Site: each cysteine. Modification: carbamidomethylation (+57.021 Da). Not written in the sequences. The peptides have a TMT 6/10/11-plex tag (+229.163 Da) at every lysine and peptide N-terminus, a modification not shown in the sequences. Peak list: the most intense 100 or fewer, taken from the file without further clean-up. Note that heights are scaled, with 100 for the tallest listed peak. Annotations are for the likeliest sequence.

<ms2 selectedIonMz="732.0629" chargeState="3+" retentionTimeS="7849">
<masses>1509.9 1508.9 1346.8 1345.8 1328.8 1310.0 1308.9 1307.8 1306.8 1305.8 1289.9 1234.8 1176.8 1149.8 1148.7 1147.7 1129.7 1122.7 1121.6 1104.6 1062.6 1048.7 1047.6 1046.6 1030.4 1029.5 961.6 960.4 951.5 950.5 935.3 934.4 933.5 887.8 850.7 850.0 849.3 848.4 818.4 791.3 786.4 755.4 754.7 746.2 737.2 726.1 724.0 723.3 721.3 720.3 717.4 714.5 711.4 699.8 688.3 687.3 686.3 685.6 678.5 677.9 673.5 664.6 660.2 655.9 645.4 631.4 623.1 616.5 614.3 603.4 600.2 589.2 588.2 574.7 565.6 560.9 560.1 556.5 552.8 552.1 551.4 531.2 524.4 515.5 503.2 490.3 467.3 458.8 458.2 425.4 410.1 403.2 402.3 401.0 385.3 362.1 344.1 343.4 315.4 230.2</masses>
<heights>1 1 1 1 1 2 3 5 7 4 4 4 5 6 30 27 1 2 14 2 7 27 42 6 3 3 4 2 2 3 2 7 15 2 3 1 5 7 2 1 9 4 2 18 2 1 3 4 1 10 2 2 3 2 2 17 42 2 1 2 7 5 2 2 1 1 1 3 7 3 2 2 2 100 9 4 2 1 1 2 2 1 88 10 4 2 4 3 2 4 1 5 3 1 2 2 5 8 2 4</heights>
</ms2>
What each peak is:
315.4  a1
343.4  b1
403.2  y3
425.4  y7^2
515.5  y9-H2O^2
524.4  y9^2
565.6  b9-H2O^2 or y10-H2O^2
574.7  b9^2 or y10^2
603.4  b3
664.6  b11-H2O^2
673.5  b11^2
686.3  y6
687.3  y6+i
746.2  b12-H2O^2
933.5  b7
934.4  b7+i
950.5  y8
951.5  y8+i
1046.6  b8
1047.6  y9
1048.7  y9+i
1147.7  b9
1148.7  y10
1149.8  y10+i
1345.8  b11
Top candidate: LFLGGTDLTPTYPSVNNR (99%)
Modifications: only the fixed ones
Theoretical neutral mass: 2193.1633 Da
Precursor mass error: +1.6 ppm
Share of listed intensity explained: 69%
Protein match: Vacuolar protein sorting 26 (Vps26) (PAPYR_9105, A0ABQ8U997)
Observed mass: 2193.167 Da
Residues the ladder does not order: F2-L3, G4-D7, P13-V15, N16-R18

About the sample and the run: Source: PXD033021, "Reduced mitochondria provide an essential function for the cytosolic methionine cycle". The sample was taken from Paratrimastix pyriformis. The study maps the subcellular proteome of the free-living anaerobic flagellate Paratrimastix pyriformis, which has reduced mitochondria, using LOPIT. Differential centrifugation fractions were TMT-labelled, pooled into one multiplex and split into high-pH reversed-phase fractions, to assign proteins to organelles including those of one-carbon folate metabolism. Cleavage enzyme: trypsin. Note that the data were acquired on Orbitrap Fusion with CID fragmentation. MS2 resolution: low (0.5 m/z tolerance).